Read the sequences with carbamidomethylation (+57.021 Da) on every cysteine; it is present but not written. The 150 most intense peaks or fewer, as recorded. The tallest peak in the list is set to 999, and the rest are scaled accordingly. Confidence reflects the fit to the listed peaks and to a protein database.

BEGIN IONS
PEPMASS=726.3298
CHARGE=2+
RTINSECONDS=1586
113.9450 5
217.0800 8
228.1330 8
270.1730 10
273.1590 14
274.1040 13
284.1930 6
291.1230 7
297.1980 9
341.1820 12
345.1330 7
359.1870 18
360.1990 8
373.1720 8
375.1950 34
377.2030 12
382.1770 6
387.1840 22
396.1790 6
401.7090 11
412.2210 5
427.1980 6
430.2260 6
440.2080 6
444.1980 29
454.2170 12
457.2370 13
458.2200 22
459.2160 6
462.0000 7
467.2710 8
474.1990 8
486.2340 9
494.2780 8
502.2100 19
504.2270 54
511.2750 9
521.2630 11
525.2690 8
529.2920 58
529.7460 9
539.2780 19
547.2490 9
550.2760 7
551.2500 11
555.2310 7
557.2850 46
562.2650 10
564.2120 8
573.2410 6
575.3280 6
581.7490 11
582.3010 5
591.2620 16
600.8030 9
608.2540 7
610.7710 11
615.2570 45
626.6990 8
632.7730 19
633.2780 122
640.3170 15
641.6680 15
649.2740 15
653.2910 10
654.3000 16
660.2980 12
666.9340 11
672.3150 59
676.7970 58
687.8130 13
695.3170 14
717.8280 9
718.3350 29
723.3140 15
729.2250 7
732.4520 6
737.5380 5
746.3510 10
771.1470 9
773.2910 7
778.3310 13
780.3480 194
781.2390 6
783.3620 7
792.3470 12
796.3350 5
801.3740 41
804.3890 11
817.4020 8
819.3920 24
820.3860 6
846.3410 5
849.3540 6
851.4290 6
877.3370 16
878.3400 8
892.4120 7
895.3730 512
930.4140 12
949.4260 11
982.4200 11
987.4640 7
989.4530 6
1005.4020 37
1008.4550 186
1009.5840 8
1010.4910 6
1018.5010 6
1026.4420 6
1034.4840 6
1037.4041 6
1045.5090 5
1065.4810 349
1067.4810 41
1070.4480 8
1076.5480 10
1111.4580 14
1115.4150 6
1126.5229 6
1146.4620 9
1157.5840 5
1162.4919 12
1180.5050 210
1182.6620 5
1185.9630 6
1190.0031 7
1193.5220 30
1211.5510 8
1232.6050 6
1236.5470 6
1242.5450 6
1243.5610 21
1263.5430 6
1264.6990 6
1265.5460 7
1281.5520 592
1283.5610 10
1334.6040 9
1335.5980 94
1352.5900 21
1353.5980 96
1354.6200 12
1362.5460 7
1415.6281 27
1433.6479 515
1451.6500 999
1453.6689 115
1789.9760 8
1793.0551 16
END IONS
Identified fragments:
y3 +AER	375.1950
y5 +EE	633.2780
y6 +F	780.3480
y7 +D	895.3730
y8 +L	1008.4550
y9 +G	1065.4810
y10 +D	1180.5050
y11 +T	1281.5520
y12 +A	1352.5900
y12^2+	676.7970
b4	387.1840
b6 +GL	557.2850
b7 +D	672.3150
b8 +F	819.3920
y10-18	1162.4919
y10-18^2+	581.7490
y11-18	1263.5430
y11-17^2+	632.7730
b6-18	539.2780
b7-18	654.3000
b8-18	801.3740
b9-18	930.4140
a4	359.1870
a6	529.2920
precursor	1451.6500
int(TD)	217.0800
int(TDG)	274.1040
Putative IDs: {"VATDGLDFEEAER": "99%"}
Mods: none
Elemental formula: C61H94N16O25
Calculated monoisotopic mass: 1450.6576 Da
Precursor mass error: -8.6 ppm
Matched intensity: 64%
Bonds covered: 9 of 12
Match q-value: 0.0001
Taxon: Periconia digitata
Measured neutral mass: 1450.645 Da
Specificity: one end was not made by the enzyme

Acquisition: This sample is of Periconia digitata origin. Proteomic data were generated to support genome annotation of the fungus Periconia digitata, grown in several liquid media. Mycelium proteins were extracted sequentially with different buffers and analysed by LC-MS/MS. Experimental condition: strain: Y3 (CNCM I-4278); material: mycelium. Digestion enzyme: trypsin. The instrument used was timsTOF Pro.